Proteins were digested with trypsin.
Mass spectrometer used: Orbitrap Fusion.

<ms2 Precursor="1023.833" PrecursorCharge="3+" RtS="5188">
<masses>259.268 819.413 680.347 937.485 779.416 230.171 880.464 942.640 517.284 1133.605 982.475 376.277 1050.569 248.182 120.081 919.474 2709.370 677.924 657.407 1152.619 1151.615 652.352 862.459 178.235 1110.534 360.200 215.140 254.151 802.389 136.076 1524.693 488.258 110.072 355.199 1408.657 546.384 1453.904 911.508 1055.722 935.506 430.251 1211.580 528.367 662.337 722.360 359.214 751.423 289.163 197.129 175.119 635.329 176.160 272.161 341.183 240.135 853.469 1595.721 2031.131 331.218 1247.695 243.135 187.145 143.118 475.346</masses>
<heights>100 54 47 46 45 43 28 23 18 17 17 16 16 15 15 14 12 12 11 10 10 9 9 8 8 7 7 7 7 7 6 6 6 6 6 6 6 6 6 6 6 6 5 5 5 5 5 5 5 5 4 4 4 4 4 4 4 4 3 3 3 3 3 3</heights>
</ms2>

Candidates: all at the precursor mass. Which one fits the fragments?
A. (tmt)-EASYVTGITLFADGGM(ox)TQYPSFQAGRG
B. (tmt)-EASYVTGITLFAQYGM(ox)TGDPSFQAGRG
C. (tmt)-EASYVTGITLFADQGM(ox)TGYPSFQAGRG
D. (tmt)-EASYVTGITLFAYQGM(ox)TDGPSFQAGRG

(A)
The counts of b and y ions that match are 18 for A, 15 for B, 16 for C and 15 for D.

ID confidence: 99%
Matched peaks:
ion	m/z
F immonium	120.081
Y immonium	136.076
int IT-CO	187.145
int IT-H2O	197.129
int IT	215.140
tag ion	230.171
int TGI-H2O	254.151
int TGI	272.161
y3	289.163
a1	331.218
b1	359.214
y4	360.200
b2	430.251
y5	488.258
b3	517.284
y6	635.329
a4	652.352
b4-H2O	662.337
b4	680.347
y7	722.360
a5	751.423
b5	779.416
y8-NH3	802.389
y8	819.413
b6-H2O	862.459
b6	880.464
b7-H2O	919.474
b7	937.485
y9	982.475
b8	1050.569
y10	1110.534
b9-H2O	1133.605
b9	1151.615
b9 iso1	1152.619
y11	1211.580
y14-CH4SO	1408.657